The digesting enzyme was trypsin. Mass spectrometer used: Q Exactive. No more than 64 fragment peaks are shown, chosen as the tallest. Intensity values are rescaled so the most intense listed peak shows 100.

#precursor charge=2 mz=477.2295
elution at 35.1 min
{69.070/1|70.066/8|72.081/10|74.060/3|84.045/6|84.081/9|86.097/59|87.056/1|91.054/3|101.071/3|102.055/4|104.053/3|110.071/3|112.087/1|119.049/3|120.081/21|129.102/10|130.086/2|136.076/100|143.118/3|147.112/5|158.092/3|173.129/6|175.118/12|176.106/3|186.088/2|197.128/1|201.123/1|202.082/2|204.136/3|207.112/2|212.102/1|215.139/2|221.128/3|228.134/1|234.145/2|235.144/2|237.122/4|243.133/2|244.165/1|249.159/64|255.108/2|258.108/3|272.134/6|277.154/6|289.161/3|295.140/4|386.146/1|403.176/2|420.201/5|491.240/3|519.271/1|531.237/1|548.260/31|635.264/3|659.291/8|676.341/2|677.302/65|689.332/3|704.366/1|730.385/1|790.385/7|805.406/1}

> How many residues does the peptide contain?
Length: 8 residues.

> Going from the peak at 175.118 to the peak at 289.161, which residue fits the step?
Taking the difference yields 114.043, in agreement with asparagine (N), residue mass 114.043.

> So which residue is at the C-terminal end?
Arginine (R)

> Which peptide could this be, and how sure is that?
YIEGAMNR
Match confidence: very high

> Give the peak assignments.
{"Imm-E-18": 84.045, "Imm-L/I": 86.097, "Imm-N": 87.056, "Imm-E": 102.055, "Imm-M": 104.053, "Imm-R-17": 112.087, "Imm-Y": 136.076, "y1-17": 158.092, "y1": 175.118, "internal-IE-28": 215.139, "internal-IE": 243.133, "a2": 249.159, "internal-EGA": 258.108, "y2-17": 272.134, "b2": 277.154, "y2": 289.161, "y3-17": 403.176, "y3": 420.201, "y4": 491.240, "y5-17": 531.237, "y5": 548.260, "y6-18": 659.291, "y6": 677.302, "y7": 790.385}

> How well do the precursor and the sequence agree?
The m/z should be 477.2291 in theory, so the error is +0.8 ppm.

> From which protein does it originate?
Ig-like domain-containing protein (MEDL_45308, A0A8S3TS56), residues 280 to 287.

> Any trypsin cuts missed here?
Zero missed sites.